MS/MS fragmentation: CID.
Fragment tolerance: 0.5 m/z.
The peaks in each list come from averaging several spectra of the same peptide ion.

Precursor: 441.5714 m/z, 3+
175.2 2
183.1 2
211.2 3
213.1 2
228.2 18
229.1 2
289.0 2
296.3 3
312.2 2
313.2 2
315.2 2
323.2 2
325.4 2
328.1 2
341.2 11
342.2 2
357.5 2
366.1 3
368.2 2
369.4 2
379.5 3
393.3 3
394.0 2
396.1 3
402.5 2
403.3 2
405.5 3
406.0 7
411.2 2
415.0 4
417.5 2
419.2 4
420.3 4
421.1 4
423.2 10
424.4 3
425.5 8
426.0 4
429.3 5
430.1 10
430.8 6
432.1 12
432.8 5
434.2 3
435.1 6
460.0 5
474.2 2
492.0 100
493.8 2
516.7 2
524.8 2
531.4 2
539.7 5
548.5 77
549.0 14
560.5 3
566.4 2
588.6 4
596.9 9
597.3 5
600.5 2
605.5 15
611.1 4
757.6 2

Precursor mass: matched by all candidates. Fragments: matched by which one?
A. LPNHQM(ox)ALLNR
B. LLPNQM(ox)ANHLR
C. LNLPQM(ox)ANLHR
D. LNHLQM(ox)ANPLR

C, which is LNLPQM(ox)ANLHR. Matched ions (b and y): 8 for A, 9 for B, 13 for C and 6 for D.

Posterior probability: 99%
Peak annotations: y8++ (492.0); y9++ (548.5); b2+ (228.2); y10++ (605.5); b3+ (341.2); y3+ (425.5); y6++ (379.5); y2+ (312.2)